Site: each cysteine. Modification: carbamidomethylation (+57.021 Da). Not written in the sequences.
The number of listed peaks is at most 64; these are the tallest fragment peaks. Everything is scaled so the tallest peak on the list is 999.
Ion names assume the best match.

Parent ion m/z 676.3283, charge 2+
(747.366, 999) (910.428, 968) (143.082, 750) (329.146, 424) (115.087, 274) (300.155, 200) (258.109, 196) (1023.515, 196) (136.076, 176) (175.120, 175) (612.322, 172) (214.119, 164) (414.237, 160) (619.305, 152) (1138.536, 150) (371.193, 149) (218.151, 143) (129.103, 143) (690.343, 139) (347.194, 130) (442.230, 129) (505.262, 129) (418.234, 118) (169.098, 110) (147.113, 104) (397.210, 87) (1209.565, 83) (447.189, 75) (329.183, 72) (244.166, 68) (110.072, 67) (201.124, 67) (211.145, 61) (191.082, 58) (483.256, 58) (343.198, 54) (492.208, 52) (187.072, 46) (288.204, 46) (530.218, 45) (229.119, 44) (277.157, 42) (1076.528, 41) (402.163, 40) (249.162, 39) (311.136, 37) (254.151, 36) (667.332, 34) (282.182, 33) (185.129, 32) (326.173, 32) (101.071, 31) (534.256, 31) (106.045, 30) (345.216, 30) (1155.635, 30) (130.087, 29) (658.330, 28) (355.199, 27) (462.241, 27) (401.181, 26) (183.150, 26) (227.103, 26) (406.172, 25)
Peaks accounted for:
y1: 147.113
y2: 218.151
y3: 347.194
y4: 418.234
y5: 505.262
y6: 619.305
y7: 690.343
y8: 747.366
y9: 910.428
y10: 1023.515
y11: 1138.536
b2: 143.082
b3: 214.119
b4: 329.146
b5: 442.230
y1-H2O: 129.103
y1-NH3: 130.087
y2-NH3: 201.124
y3-H2O: 329.183
b4-H2O: 311.136
a2: 115.087
a5: 414.237
int AD: 187.072
int DL: 229.119
int LY-CO: 249.162
int AAD: 258.109
int LY: 277.157
int ADL: 300.155
int AADL: 371.193
int NSAE: 402.163
int YGAN: 406.172
imm Y: 136.076
Candidate peptides:
  AAADLYGANSAEAK (99%)
Molecular formula: C57H90N16O22; Calculated monoisotopic mass: 1350.6416 Da; Error: +0.4 ppm; Share of listed intensity explained: 79%; Bonds covered: 12 of 13; From protein: Neutral metalloproteinase (SRIMR7_42470, A0ABY3ZET9); Species: Streptomyces rimosus; Precursor neutral mass: 1350.642 Da; Order not shown by the fragments: none

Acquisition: The sample was obtained from Streptomyces rimosus subsp. rimosus. Recorded for this sample: material: cells. Proteins were proteolysed with trypsin. For these measurements the instrument was Q Exactive HF. Fragments with a clear isotope pattern were recalculated as singly charged ions.